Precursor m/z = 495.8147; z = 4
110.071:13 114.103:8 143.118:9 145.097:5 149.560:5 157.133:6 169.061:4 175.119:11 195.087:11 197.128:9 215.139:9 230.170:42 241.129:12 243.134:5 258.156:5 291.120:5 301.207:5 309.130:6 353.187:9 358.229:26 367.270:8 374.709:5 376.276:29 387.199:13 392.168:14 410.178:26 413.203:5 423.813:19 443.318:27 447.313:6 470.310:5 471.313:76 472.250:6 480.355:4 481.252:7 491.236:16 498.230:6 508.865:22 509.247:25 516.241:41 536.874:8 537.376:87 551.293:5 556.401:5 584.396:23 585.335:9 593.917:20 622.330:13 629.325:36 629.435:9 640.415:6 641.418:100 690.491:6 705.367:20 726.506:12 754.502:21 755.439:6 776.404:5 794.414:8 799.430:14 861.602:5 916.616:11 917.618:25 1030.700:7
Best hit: HGNTVLTALGGILK(+229.16)K(+229.16) (99%)
PTMs: a TMT 6/10/11-plex tag on K14 and a TMT 6/10/11-plex tag on K15
Precursor error: -0.0 ppm
Intensity explained: 41%
Bonds covered: 13 of 14
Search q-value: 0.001
Precursor neutral mass: 1979.230 Da
Order taken from the database: H1-G2
Assignments: 537.376 -> y6^2 | 230.170 -> whole tag | 376.276 -> y1 | 410.178 -> b4 | 509.247 -> b5 | 508.865 -> y5^2 | 593.917 -> y7^2 | 705.367 -> b7-H2O | 423.813 -> y3^2 | 491.236 -> b5-H2O | 392.168 -> b4-H2O | 622.330 -> b6 | 110.071 -> Imm-H | 195.087 -> b2 | 629.435 -> y8^2 | 353.187 -> b7-H2O^2 | 367.270 -> y2^2 | 794.414 -> b8 | 481.252 -> a5 | 309.130 -> b3 | 776.404 -> b8-H2O | 291.120 -> b3-H2O | 480.355 -> y4^2

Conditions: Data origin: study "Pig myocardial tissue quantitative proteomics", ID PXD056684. Organism of origin: Sus scrofa domesticus. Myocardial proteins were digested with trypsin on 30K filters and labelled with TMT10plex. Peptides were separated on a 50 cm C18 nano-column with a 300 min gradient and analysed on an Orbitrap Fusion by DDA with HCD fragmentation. Experimental condition: strain: Large White; material: myocardial tissue. Proteolysis was carried out with trypsin. Mass spectrometer Orbitrap Fusion, fragmentation HCD.